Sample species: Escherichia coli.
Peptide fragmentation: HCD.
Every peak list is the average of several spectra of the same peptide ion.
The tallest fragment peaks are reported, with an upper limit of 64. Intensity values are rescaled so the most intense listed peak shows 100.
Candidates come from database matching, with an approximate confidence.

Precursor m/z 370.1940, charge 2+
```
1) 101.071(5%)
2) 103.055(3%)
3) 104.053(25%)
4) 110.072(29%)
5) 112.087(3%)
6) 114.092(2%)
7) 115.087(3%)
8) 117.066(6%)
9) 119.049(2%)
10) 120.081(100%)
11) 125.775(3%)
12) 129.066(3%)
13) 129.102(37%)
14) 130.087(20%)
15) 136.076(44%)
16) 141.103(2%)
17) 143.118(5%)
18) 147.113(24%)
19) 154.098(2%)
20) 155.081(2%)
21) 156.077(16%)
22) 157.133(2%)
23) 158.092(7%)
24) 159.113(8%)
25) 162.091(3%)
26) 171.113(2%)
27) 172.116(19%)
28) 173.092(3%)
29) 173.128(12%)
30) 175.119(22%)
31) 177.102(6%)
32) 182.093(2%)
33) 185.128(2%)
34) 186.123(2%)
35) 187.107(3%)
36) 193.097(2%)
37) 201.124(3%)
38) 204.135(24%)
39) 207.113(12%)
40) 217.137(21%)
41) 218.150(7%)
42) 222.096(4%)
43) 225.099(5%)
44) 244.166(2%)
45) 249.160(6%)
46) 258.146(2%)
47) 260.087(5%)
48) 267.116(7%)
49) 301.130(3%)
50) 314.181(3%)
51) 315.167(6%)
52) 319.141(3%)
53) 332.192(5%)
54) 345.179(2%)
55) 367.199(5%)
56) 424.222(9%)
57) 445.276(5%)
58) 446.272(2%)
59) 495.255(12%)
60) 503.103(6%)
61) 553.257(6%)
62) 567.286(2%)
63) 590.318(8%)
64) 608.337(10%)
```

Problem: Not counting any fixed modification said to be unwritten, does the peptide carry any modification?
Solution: No modification to report.

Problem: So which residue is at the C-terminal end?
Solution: That is lysine (K).

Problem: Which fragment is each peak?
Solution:
147.11 → y1
204.14 → y2
367.20 → y3
424.22 → y4
495.26 → y5
608.34 → y6
129.10 → y1-H2O
130.09 → y1-NH3
186.12 → y2-H2O
187.11 → y2-NH3
217.14 → a2
104.05 → Imm-M
136.08 → Imm-Y

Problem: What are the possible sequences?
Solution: MLAGYGK
Posterior probability: 0.99

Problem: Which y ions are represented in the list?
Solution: y1, y2, y3, y4, y5 and y6.